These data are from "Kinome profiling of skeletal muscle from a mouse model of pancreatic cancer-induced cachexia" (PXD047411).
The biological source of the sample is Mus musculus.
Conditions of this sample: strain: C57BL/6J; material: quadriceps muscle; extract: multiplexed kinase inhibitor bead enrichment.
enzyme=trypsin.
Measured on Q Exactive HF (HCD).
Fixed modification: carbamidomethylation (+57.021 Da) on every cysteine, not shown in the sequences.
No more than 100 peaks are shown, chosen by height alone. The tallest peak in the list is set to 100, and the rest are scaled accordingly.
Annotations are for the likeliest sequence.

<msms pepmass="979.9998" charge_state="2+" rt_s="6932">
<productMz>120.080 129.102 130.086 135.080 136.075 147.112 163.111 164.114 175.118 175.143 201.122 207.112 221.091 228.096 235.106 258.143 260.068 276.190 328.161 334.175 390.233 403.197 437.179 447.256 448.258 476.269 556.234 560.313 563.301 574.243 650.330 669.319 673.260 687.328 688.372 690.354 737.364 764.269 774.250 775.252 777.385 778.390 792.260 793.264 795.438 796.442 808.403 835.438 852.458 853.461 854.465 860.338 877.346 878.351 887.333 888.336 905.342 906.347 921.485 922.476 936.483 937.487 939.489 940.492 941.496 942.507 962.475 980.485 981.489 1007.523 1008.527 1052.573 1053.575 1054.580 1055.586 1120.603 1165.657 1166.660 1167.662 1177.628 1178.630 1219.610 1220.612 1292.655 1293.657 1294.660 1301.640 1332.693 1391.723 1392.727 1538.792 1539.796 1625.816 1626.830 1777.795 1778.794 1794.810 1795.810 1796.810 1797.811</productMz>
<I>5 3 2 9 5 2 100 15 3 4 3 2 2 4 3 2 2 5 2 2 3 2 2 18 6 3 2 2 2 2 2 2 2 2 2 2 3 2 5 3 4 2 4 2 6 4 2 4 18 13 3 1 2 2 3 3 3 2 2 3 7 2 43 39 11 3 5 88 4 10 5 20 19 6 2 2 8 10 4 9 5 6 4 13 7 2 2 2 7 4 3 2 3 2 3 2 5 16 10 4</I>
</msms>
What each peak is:
- y1 +R, 175.118
- y5, 560.313
- y6 +Q, 688.372
- y7 +F, 835.438
- y8 +T, 936.483
- y9 +A, 1007.523
- y10 +L, 1120.603
- y11 +G, 1177.628
- y12 +D, 1292.655
- y13 +V, 1391.723
- y14 +F, 1538.792
- y15 +S, 1625.816
- b2 +YG, 221.091
- b3 +I, 334.175
- b4-H2O, 403.197
- Imm-F, 120.080
- Imm-Y, 136.075
- y8 iso1, 937.487
- y9 iso1, 1008.527
- y11 iso1, 1178.630
- y12 iso1, 1293.657
- y12 iso2, 1294.660
- y13 iso1, 1392.727
- y14 iso1, 1539.796
- y15 iso1, 1626.830
Candidate sequences:
- YGISFVDGLATFQISNAR - very high
Calculated monoisotopic mass: 1957.9898 Da | Precursor mass error: -2.4 ppm | Matched intensity: 15% | Backbone bonds with an ion: 13 of 17 | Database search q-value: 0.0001 | From protein: Titin (Ttn, A2ASS6) | Location: 5796-5813 | Taxon: Mus musculus | Neutral mass: 1957.985 Da | Order taken from the database: Y1-G2, I14-A17